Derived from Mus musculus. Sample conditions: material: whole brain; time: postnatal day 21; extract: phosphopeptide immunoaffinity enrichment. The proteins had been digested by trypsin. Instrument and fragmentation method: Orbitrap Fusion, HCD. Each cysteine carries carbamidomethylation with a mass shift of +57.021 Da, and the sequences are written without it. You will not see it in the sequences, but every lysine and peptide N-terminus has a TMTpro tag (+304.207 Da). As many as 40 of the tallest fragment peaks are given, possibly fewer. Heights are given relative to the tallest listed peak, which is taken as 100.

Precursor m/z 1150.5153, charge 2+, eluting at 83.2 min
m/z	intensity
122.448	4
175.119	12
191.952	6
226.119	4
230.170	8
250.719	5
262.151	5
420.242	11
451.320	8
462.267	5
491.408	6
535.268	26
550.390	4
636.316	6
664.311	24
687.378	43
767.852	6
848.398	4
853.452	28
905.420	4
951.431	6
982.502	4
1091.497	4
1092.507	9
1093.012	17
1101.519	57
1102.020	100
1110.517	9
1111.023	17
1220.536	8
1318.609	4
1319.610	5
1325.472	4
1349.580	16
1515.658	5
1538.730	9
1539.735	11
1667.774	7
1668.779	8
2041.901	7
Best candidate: DDEPSGWEEPS[Phospho]PQSISR (prob. 99%)
Modifications: phosphorylation on S11
Molecular formula: C88[13C]7H144N23[15N]2O39P
Protein match: Trinucleotide repeat-containing gene 6B protein (Tnrc6b, Q8BKI2)
Measured neutral mass: 2299.016 Da
Interpreted peaks:
122.448	4	unassigned
175.119	12	y1
191.952	6	unassigned
226.119	4	internal PQ
230.170	8	unassigned
250.719	5	unassigned
262.151	5	y2
420.242	11	b1
451.320	8	unassigned
462.267	5	y4
491.408	6	unassigned
535.268	26	b2
550.390	4	unassigned
636.316	6	a3
664.311	24	b3
687.378	43	y6
767.852	6	unassigned
848.398	4	b5
853.452	28	y8-H3PO4
905.420	4	b6
951.431	6	y8
982.502	4	y9-H3PO4
1091.497	4	b7
1092.507	9	unassigned
1093.012	17	unassigned
1101.519	57	precursor-H3PO4++
1102.020	100	precursor-H3PO4++ isotope
1110.517	9	unassigned
1111.023	17	unassigned
1220.536	8	b8
1318.609	4	unassigned
1319.610	5	unassigned
1325.472	4	unassigned
1349.580	16	b9
1515.658	5	b11-H3PO4
1538.730	9	y14-H3PO4
1539.735	11	y14-H3PO4 isotope
1667.774	7	y15-H3PO4
1668.779	8	y15-H3PO4 isotope
2041.901	7	unassigned